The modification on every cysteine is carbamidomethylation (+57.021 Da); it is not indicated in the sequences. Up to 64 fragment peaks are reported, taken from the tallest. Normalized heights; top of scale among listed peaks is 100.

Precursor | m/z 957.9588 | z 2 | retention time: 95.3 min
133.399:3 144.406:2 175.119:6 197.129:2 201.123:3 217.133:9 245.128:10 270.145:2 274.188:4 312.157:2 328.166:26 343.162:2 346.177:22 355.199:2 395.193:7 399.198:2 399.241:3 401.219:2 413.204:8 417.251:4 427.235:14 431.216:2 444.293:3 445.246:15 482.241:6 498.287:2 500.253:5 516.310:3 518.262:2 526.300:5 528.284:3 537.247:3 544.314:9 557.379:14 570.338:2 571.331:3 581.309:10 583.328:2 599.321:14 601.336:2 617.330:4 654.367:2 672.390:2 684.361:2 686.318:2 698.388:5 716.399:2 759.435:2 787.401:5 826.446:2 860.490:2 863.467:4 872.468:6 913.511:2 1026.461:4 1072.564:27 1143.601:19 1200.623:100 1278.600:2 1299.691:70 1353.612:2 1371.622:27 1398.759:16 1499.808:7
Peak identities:
175.119 → y1+
537.247 → y4+
1026.461 → y9+
1371.622 → y12+
686.318 → y12++
431.216 → b4+
1353.612 → y12-H2O+
312.157 → b3-H2O+
413.204 → b4-H2O+
Likeliest peptide: ESLTIPTFSSSLDCTTR (confidence 90%)
Monoisotopic mass: 1913.9041 Da | Intensity explained: 10% | Cleavages seen: 5 of 16 | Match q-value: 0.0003 | Protein match: Transmembrane protein (Rv0029, P71599)
Another precursor seems to contribute: TAPFTVVGADPTSDIAVVR, 2+, precursor 958.51. Ions: b3+ 270.145, y2+ 274.188, y4+ 444.293, b5+ 518.262, y5+ 557.379, b6+ 617.330, b7+ 716.399, y7+ 759.435, y8+ 860.490, y10+ 1072.564, y11+ 1143.601, y12+ 1200.623, y13+ 1299.691, y14+ 1398.759, y15+ 1499.808

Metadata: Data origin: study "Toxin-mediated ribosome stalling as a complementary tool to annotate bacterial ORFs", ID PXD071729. Species of origin: Mycobacterium tuberculosis H37Rv. Cleavage enzyme: trypsin. Instrument of acquisition: Orbitrap Eclipse.